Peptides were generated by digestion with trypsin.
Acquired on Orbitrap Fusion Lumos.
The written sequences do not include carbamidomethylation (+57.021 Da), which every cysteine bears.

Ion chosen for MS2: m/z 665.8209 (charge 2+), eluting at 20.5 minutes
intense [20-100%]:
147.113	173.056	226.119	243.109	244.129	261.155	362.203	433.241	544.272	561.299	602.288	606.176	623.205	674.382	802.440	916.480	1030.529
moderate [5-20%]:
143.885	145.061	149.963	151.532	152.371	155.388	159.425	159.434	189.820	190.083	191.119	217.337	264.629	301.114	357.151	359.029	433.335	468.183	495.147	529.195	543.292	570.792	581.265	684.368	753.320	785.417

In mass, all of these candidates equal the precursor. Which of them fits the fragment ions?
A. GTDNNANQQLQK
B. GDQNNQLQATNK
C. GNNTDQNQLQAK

Final answer: B, GDQNNQLQATNK. Per candidate, the matched b and y ions number 1 for A, 12 for B and 1 for C.

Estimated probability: 99%
Assigned peaks: 145.061 is a2; 147.113 is y1; 173.056 is b2; 243.109 is internal-QN; 244.129 is y2-NH3; 261.155 is y2; 301.114 is b3; 357.151 is internal-QNN; 362.203 is y3; 433.241 is y4; 529.195 is b5; 543.292 is y5-H2O; 544.272 is y5-NH3; 561.299 is y5; 570.792 is y10-H2O^2+; 674.382 is y6; 753.320 is b7-NH3; 785.417 is y7-NH3; 802.440 is y7; 916.480 is y8; 1030.529 is y9